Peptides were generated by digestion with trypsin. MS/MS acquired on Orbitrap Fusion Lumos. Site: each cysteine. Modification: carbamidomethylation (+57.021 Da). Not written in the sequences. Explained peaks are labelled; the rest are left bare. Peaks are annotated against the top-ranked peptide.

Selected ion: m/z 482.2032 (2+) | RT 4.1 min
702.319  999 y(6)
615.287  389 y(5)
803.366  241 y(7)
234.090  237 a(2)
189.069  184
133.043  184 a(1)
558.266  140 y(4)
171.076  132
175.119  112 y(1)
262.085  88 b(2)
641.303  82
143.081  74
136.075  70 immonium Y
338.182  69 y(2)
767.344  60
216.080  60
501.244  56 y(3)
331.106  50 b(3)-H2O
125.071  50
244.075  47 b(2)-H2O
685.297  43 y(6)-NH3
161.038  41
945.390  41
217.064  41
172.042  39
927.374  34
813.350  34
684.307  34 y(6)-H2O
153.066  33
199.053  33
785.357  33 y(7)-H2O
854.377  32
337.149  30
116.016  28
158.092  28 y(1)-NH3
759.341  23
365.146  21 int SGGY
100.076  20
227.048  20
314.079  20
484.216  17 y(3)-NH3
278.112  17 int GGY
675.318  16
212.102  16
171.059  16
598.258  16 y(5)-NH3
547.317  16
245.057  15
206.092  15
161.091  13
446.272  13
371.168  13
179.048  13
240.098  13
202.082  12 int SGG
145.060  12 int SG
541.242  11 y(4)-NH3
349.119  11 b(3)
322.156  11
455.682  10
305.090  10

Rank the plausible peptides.
1) CTSGGYYR	confident, 99%

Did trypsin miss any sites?
No missed cleavages.

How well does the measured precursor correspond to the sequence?
The theoretical m/z is 482.2031, which gives an error of +0.2 ppm.